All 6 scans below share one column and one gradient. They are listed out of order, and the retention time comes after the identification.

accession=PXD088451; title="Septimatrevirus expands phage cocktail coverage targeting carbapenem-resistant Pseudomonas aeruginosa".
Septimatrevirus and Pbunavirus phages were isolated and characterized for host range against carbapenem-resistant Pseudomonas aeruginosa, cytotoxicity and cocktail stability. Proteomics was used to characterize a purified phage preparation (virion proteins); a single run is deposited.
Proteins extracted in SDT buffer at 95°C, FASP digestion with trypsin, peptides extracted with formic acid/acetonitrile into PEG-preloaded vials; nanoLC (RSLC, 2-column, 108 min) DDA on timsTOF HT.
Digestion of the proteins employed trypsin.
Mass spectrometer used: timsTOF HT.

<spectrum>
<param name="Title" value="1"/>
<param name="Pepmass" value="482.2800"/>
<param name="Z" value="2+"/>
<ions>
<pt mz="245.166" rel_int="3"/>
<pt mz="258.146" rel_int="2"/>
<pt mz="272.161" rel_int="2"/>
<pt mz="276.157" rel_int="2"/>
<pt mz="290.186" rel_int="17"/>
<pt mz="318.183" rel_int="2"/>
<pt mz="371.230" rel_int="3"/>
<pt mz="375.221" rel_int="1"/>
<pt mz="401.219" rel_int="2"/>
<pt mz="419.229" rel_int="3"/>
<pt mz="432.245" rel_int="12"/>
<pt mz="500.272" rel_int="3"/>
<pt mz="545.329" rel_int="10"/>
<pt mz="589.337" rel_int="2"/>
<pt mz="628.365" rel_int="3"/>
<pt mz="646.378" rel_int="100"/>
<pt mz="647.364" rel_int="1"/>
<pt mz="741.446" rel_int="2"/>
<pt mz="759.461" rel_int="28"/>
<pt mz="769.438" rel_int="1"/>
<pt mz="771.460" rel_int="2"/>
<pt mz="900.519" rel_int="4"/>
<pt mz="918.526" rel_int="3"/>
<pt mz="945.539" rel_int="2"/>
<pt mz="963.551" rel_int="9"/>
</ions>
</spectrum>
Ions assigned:
m/z 258.146: y2-H2O
m/z 272.161: internal-TLG
m/z 276.157: y2
m/z 290.186: a2
m/z 318.183: b2
m/z 371.230: y7-H2O++
m/z 375.221: y3
m/z 401.219: b3-H2O
m/z 419.229: b3
m/z 432.245: y4
m/z 545.329: y5
m/z 589.337: b5
m/z 628.365: y6-H2O
m/z 646.378: y6
m/z 741.446: y7-H2O
m/z 759.461: y7
m/z 963.551: prec
Peptide call: [+57.0215]-FITLGVEK (confidence 85%)
Recorded at 64.4 min

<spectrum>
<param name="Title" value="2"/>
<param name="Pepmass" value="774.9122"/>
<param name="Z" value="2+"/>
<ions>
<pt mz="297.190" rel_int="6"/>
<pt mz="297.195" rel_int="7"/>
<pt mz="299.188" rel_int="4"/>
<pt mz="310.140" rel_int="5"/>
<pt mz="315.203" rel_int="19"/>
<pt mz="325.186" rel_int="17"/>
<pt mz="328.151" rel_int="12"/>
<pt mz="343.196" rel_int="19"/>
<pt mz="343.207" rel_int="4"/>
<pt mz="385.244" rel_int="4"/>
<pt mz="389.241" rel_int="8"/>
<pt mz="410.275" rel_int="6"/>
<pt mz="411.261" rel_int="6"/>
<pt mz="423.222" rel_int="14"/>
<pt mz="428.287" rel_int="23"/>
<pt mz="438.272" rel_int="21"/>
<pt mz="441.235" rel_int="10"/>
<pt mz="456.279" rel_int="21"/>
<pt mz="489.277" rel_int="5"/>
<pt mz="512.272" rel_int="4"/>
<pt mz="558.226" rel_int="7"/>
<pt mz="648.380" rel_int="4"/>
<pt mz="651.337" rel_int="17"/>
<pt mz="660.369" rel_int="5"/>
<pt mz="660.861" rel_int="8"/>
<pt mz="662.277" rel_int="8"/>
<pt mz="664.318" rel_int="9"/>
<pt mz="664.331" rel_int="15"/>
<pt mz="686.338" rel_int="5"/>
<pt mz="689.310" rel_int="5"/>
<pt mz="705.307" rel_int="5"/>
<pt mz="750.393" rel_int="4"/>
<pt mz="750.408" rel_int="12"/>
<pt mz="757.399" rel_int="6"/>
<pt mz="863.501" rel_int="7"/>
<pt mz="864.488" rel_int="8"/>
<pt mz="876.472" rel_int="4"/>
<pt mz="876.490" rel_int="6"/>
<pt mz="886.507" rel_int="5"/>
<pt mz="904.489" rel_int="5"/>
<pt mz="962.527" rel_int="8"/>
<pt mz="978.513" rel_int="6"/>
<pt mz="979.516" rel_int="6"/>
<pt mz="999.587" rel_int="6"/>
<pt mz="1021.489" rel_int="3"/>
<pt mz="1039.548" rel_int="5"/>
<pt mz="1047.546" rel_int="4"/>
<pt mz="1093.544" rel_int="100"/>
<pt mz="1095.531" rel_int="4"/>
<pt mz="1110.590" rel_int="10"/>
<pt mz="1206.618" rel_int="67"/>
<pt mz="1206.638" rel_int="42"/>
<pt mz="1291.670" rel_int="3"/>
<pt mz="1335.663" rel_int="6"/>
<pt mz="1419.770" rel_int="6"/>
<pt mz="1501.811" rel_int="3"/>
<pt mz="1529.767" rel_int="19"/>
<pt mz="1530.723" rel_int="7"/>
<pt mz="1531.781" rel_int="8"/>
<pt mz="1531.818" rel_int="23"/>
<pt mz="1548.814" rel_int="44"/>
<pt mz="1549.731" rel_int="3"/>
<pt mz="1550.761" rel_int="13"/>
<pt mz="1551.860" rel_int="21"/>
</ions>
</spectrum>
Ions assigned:
m/z 315.203: a4
m/z 325.186: b4-H2O
m/z 343.196: b4
m/z 385.244: internal-GTIL
m/z 389.241: y3
m/z 428.287: a5
m/z 438.272: b5-H2O
m/z 456.279: b5
m/z 651.337: y5
m/z 660.369: y11++
m/z 686.338: b7
m/z 750.408: y6
m/z 863.501: y7
m/z 978.513: y8
m/z 979.516: y8 isotope
m/z 1093.544: y9
m/z 1206.618: y10
m/z 1548.814: prec
Peptide call: AGTILN[+0.9840]DLVDFLEK (confidence 98%)
Recorded at 92.4 min

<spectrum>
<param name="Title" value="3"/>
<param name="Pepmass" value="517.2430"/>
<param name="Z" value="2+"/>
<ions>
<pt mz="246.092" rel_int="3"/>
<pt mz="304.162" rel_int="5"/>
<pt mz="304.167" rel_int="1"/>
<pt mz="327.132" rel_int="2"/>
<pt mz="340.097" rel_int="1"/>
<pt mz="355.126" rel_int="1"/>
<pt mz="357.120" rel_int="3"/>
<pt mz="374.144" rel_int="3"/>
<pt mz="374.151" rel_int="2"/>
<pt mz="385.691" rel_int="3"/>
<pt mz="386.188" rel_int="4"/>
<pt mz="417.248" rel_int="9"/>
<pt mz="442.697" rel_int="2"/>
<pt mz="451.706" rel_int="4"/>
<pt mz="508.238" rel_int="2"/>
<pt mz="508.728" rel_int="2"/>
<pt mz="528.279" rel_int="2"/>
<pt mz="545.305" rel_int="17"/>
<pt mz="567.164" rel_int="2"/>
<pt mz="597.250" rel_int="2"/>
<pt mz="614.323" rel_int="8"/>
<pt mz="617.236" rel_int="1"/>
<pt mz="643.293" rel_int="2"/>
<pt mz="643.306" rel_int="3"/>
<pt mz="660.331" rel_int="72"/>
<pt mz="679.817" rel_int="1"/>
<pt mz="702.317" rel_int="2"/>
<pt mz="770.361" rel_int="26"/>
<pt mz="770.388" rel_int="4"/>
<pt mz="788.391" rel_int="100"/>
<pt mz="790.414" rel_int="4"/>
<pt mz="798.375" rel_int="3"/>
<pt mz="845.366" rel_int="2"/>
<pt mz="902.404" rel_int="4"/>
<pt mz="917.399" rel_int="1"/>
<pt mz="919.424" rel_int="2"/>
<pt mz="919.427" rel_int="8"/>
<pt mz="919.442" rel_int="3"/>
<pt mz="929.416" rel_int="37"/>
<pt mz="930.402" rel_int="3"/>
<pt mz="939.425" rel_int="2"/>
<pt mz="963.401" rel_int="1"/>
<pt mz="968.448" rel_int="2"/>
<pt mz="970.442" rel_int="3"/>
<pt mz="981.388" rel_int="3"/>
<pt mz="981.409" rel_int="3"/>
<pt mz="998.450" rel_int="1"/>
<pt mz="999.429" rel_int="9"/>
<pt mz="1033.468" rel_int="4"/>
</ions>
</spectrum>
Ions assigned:
m/z 246.092: b2
m/z 304.162: y2
m/z 357.120: b3-NH3
m/z 374.151: b3
m/z 385.691: y6-H2O++
m/z 386.188: y6-NH3++
m/z 417.248: y3
m/z 451.706: y7-NH3++
m/z 508.238: prec-H2O++
m/z 508.728: prec-NH3++
m/z 528.279: y4-NH3
m/z 545.305: y4
m/z 617.236: b5
m/z 643.306: y5-NH3
m/z 660.331: y5
m/z 770.388: y6-H2O
m/z 788.391: y6
m/z 902.404: y7-NH3
m/z 919.427: y7
m/z 1033.468: prec
Peptide call: NMQN[+0.9840]QLER (confidence 99%)
Recorded at 29.5 min

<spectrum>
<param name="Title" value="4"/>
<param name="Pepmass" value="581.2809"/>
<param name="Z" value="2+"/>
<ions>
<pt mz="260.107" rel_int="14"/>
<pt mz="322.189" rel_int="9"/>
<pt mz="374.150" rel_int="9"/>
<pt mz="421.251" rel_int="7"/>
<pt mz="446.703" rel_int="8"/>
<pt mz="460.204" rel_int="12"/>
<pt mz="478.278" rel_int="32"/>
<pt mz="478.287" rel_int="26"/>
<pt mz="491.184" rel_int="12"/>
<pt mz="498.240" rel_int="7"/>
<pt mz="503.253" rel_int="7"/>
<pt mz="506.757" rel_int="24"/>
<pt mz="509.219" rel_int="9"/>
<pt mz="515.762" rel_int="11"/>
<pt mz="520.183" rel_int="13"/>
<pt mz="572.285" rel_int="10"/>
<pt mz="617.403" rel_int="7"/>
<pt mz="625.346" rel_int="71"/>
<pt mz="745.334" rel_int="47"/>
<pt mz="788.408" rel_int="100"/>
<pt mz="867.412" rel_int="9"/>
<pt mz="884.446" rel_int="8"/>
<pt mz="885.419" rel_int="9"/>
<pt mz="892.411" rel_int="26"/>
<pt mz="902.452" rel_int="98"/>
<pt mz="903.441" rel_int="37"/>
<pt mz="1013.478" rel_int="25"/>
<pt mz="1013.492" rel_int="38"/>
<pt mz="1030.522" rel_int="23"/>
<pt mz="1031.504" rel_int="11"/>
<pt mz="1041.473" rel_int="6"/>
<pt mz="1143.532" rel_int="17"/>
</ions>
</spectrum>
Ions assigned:
m/z 260.107: b2
m/z 322.189: y2
m/z 374.150: b3
m/z 421.251: y3
m/z 478.278: y4
m/z 515.762: y8++
m/z 520.183: b4-NH3
m/z 625.346: y5
m/z 788.408: y6
m/z 885.419: y7-NH3
m/z 902.452: y7
m/z 1013.478: y8-NH3
m/z 1030.522: y8
Peptide call: MQNYFGVFR (confidence 99%)
Recorded at 70.0 min

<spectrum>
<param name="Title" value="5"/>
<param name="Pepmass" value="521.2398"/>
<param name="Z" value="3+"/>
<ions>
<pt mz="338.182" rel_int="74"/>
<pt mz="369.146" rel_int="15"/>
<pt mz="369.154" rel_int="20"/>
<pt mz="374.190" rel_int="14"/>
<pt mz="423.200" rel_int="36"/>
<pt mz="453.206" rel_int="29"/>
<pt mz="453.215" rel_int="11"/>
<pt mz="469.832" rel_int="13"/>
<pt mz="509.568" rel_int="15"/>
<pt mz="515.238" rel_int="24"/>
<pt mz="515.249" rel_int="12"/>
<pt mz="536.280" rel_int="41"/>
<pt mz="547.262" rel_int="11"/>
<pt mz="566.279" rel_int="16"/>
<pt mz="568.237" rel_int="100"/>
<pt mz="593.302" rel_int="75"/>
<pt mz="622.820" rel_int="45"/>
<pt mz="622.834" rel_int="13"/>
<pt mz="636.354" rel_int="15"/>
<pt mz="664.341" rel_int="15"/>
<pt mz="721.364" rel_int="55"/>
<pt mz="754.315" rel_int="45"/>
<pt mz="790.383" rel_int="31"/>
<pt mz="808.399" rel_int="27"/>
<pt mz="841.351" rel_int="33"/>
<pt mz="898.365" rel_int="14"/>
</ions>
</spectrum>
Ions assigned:
m/z 338.182: y2
m/z 369.146: y5-NH3++
m/z 423.200: b4
m/z 453.206: y3
m/z 515.238: prec-H2O+++
m/z 536.280: b5
m/z 568.237: y4
m/z 593.302: b6
m/z 664.341: b7
m/z 721.364: b8
m/z 754.315: y5
m/z 790.383: b9-H2O
m/z 808.399: b9
m/z 841.351: y6
m/z 898.365: y7
Peptide call: GHVELGAGSWDN[+0.9840]YR (confidence 98%)
Recorded at 52.0 min

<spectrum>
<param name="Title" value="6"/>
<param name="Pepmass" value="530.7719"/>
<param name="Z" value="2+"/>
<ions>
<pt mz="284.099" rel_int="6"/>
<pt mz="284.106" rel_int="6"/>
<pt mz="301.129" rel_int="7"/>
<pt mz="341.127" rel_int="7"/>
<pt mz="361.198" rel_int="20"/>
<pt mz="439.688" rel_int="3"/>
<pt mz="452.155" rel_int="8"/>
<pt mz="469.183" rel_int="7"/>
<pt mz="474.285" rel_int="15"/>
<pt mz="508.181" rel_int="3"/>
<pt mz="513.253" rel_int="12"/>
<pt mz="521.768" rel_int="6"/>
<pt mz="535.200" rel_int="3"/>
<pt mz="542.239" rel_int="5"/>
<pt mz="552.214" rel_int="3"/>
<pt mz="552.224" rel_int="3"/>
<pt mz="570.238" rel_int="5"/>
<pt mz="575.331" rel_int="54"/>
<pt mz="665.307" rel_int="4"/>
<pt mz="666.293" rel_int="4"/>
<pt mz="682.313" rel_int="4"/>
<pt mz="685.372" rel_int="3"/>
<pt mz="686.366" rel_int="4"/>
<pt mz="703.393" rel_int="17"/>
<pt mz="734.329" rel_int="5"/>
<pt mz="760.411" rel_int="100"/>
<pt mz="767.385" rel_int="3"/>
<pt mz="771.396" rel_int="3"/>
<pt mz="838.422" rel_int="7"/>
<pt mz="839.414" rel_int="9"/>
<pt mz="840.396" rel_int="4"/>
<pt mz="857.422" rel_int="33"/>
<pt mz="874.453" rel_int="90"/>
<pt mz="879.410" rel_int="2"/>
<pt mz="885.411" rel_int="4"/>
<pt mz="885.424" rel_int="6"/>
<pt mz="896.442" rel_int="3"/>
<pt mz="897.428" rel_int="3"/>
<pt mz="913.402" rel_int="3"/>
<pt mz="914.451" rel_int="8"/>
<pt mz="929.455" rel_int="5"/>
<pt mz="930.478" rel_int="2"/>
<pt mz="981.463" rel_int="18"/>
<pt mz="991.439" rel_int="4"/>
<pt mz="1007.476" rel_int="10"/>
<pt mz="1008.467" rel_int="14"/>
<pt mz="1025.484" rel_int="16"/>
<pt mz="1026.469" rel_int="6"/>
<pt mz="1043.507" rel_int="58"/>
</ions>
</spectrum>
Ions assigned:
m/z 284.106: b2-NH3
m/z 301.129: b2
m/z 341.127: b3-NH3
m/z 361.198: y2
m/z 469.183: b4-NH3
m/z 474.285: y3
m/z 521.768: prec-H2O++
m/z 570.238: b5-NH3
m/z 575.331: y4
m/z 685.372: y5-H2O
m/z 686.366: y5-NH3
m/z 703.393: y5
m/z 760.411: y6
m/z 857.422: y7-NH3
m/z 874.453: y7
Peptide call: WNGQTIWR (confidence 99%)
Recorded at 55.9 min